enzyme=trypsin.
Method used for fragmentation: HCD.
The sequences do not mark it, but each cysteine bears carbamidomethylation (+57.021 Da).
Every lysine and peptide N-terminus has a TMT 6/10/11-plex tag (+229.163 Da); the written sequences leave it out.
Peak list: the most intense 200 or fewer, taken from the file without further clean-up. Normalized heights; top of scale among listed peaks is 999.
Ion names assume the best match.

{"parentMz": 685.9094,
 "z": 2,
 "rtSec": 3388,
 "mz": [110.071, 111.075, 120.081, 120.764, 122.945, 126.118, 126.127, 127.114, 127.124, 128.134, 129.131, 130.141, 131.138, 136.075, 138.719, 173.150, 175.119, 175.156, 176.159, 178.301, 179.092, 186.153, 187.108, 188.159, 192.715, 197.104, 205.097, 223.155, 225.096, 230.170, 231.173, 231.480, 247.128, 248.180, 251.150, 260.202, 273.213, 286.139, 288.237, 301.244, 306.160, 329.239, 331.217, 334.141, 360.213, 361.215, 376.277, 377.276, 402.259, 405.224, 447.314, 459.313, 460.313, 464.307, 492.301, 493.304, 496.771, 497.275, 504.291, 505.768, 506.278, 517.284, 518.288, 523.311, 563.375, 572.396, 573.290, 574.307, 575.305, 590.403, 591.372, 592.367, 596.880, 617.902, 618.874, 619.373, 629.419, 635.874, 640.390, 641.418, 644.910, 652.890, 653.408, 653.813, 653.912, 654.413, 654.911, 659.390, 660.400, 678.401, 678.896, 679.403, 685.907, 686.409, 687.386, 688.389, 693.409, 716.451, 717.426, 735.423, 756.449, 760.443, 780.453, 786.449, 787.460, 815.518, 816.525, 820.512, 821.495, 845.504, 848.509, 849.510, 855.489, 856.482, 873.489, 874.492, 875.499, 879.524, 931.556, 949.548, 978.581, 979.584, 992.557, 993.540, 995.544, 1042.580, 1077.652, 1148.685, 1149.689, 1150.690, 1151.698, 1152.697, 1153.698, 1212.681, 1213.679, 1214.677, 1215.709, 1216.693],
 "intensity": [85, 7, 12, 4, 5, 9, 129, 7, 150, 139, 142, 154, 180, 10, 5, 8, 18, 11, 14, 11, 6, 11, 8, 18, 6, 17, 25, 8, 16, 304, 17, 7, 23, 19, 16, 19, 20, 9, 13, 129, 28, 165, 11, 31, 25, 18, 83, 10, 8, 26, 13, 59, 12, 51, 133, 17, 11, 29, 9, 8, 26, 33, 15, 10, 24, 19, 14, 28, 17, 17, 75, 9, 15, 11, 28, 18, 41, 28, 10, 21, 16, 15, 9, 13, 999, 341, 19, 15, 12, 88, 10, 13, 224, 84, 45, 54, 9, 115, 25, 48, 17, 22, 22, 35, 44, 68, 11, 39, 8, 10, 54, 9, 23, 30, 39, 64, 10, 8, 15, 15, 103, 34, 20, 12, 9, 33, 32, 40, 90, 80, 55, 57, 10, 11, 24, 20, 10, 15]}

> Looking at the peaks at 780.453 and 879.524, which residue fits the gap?
Measured gap 99.071 versus residue mass 99.068: a match to valine (V).

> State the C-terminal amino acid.
Residue: lysine (K).

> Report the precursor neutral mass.
1369.804 Da, the result of (m/z minus 1.00728) times 2.

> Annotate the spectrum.
tag reporter (126.12), tag reporter (126.13), tag reporter (127.12), tag reporter (128.13), tag reporter (129.13), tag reporter (130.14), tag reporter (131.14), imm. Y (136.08), tag ion (230.17), tag ion iso1 (231.17), a1 (301.24), b1 (329.24), y1 (376.28), y1 iso1 (377.28), y2-CH4SO (459.31), y2-CH4SO iso1 (460.31), a2 (464.31), b2 (492.30), b2 iso1 (493.30), y2 (523.31), a3 (563.38), y3-CH4SO (572.40), b3 (591.37), y4-CH4SO (629.42), precursor-CH4SO^2 (653.91), precursor-CH4SO^2 iso1 (654.41), precursor-CH4SO^2 iso2 (654.91), b4 (678.40), b4 iso1 (679.40), precursor^2 (685.91), precursor^2 iso1 (686.41), y5-CH4SO (716.45), b5 (735.42), y5 (780.45), y6-CH4SO (815.52), y6-CH4SO iso1 (816.53), a6 (820.51), b6 (848.51), b6 iso1 (849.51), y6 (879.52), y7-CH4SO (978.58), y7-CH4SO iso1 (979.58), b7 (995.54), y7 (1042.58)

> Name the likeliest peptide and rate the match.
VYVSGLM[+15.9949]K, secure

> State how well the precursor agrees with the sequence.
m/z calculated: 685.9095. Resulting error: -0.2 ppm.

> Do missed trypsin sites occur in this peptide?
No missed sites.